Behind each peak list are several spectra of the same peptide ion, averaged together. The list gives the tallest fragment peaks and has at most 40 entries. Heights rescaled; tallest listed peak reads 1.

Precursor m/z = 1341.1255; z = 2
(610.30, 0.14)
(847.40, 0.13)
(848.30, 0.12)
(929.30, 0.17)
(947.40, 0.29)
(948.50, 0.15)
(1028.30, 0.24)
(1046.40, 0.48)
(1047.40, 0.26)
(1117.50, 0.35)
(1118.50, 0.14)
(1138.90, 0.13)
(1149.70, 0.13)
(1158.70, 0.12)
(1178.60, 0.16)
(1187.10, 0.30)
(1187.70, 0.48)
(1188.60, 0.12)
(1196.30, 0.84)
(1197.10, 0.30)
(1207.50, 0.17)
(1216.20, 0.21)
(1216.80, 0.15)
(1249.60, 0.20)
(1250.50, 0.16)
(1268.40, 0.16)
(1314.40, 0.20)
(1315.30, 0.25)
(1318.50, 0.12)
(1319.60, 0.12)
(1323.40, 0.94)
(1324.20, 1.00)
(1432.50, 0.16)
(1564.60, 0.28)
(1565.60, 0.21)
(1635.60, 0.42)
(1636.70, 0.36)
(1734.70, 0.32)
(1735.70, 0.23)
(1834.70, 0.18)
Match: LHDEDHTVVASNNGPTFNVEVDGSK
Confidence in the match: firm, 99%
Elemental formula: C113H173N33O43
Calculated mass: 2680.2365 Da
Backbone bonds with an ion: 10 of 24
Source protein: Propionyl-CoA carboxylase alpha chain, mitochondrial (Pcca, P14882)
Identified fragments: 610.30 [b5], 847.40 [y8], 929.30 [b8-H2O], 947.40 [b8], 948.50 [b8 13C], 1028.30 [b9-H2O], 1046.40 [b9], 1047.40 [b9 13C], 1117.50 [b10], 1118.50 [b10 13C], 1158.70 [y22²⁺], 1196.30 [b22²⁺], 1216.20 [y23²⁺], 1249.60 [y12], 1250.50 [y12 13C], 1318.50 [b12], 1319.60 [b12 13C], 1432.50 [b13], 1564.60 [y15], 1565.60 [y15 13C], 1635.60 [y16], 1636.70 [y16 13C], 1734.70 [y17], 1735.70 [y17 13C], 1834.70 [b17]

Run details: Organism of origin: Rattus norvegicus. Tandem mass spectra were obtained by CID. Fragments were measured at unit resolution, so match them within 0.5 m/z.